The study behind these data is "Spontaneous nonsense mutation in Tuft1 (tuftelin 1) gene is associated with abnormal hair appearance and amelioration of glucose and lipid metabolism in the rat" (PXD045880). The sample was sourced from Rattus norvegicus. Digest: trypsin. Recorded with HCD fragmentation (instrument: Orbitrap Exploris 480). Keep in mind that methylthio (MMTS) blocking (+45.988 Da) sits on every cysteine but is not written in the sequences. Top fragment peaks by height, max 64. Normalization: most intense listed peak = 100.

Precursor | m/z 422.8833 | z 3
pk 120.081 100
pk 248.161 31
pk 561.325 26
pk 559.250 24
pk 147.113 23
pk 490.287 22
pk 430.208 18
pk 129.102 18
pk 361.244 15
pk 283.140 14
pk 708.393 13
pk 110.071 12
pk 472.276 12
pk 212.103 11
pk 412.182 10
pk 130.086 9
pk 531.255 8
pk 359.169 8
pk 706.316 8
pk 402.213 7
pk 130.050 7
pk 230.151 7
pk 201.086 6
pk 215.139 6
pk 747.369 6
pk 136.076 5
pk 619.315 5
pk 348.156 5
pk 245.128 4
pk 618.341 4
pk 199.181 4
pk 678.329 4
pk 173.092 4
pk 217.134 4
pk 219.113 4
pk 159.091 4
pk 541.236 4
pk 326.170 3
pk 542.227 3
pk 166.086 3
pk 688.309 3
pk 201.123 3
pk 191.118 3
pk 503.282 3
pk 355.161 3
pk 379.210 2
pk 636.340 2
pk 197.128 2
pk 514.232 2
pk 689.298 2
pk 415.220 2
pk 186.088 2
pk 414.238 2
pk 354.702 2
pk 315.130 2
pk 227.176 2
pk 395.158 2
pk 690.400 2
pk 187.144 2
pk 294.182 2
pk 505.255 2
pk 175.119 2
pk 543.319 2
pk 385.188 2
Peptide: FPNAEFAEITK [99%]
Modified residues: none; Molecular formula: C59H87N13O18; Theoretical neutral mass: 1265.6292 Da; Precursor error: -0.9 ppm; Intensity explained: 84%; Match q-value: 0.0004; Taxon: Rattus norvegicus; Neutral mass: 1265.628 Da
Peak annotations: 120.08 imm. F; 248.16 y2; 561.33 y5; 559.25 b5; 147.11 y1; 490.29 y4; 430.21 b4; 129.10 y1-H2O; 361.24 y3; 283.14 int PNA; 708.39 y6; 472.28 y4-H2O; 212.10 int PN; 412.18 int PNAE; 130.09 y1-NH3; 531.26 a5; 359.17 b3; 706.32 b6; 402.21 a4; 230.15 y2-H2O; 201.09 int AE; 215.14 int IT; 348.16 int AEF; 245.13 b2; 678.33 a6; 173.09 int AE-CO; 217.13 a2; 219.11 int FA; 541.24 b5-H2O; 542.23 b5-NH3; 688.31 b6-H2O; 191.12 int FA-CO; 197.13 int IT-H2O; 689.30 b6-NH3; 415.22 int AEIT; 186.09 int NA; 354.70 y6++; 315.13 int NAE; 187.14 int IT-CO; 543.32 y5-H2O